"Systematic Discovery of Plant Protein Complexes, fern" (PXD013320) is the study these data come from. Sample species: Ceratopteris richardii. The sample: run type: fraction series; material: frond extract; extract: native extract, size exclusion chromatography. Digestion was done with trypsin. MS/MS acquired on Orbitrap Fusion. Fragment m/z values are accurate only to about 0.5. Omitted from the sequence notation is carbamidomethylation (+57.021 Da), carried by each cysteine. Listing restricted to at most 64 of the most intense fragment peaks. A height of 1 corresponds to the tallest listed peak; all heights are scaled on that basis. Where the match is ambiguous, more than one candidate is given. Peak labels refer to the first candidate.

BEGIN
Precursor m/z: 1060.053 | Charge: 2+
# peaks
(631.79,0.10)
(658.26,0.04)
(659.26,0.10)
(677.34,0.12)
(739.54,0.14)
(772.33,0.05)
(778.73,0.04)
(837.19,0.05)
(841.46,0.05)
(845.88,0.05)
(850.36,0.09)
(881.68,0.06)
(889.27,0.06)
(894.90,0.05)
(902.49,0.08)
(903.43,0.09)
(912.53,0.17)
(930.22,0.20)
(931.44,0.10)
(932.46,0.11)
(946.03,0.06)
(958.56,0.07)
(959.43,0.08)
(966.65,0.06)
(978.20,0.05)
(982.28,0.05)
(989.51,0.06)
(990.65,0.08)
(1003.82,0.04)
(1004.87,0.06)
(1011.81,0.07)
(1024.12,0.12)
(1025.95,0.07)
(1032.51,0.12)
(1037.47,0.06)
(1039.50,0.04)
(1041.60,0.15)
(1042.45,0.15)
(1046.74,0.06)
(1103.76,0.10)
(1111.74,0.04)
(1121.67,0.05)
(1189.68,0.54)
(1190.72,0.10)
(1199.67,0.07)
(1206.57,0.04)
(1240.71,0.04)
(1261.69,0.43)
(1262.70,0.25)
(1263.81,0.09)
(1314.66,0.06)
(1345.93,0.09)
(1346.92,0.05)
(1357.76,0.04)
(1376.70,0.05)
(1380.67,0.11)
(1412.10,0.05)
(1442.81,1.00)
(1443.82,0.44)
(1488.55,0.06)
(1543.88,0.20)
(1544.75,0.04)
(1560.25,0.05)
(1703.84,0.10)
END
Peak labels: 659.26: b6-H2O; 677.34: b6; 739.54: y7; 881.68: y17++; 902.49: y8; 912.53: b9-H2O; 946.03: y18++; 1189.68: y11; 1190.72: y11 iso1; 1199.67: b12-H2O; 1345.93: y13; 1346.92: y13 iso1; 1380.67: b13; 1442.81: y14; 1443.82: y14 iso1; 1543.88: y15; 1544.75: y15 iso1; 1703.84: b16
Suggested sequence: DIEAFTPGVSISYPILGDPK
How sure: near certain
Modifications: none; Calculated mass: 2118.0885 Da; Matched intensity: 48%; Measured neutral mass: 2118.091 Da